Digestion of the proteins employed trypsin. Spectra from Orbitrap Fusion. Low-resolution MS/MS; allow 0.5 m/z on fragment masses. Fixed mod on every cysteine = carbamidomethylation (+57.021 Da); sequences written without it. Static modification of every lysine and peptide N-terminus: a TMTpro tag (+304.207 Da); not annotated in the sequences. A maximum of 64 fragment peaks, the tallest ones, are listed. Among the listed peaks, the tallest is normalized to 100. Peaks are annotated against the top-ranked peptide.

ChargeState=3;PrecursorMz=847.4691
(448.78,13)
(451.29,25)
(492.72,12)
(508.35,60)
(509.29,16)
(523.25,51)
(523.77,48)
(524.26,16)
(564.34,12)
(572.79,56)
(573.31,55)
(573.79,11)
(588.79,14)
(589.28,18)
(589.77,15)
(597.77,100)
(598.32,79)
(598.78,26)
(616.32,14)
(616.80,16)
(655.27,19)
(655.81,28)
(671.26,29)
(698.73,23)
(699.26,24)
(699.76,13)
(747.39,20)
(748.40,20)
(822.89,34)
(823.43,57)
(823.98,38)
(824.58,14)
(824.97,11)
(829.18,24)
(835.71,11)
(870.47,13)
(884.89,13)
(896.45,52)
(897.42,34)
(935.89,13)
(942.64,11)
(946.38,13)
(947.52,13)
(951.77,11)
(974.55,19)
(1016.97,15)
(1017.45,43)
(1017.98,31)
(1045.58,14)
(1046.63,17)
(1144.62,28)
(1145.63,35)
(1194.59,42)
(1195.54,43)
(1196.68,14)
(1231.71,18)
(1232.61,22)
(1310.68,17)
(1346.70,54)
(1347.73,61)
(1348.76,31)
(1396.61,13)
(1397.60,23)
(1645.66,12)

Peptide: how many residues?
Residues: 18.

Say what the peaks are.
y1 +K at 451.29, y2 +G at 508.35, y3 +Y at 671.26, y5 +PQ at 896.45, y5²⁺ at 448.78, y8 +PNS at 1194.59, y8²⁺ at 597.77, y9²⁺ +D at 655.81, y10 +S at 1396.61, y10²⁺ at 699.26, b4 at 747.39, b6 +VQ at 974.55, b7 +A at 1045.58, b8 +V at 1144.62, b8²⁺ at 572.79, b9 +S at 1231.71, b9²⁺ at 616.80, b10 +D at 1346.70, b13²⁺ +PNS at 823.43, b15²⁺ +PQ at 935.89, b16²⁺ +Y at 1017.45, y2 iso1 at 509.29

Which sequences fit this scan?
LSELVQAVSDPNSPQYGK [99%]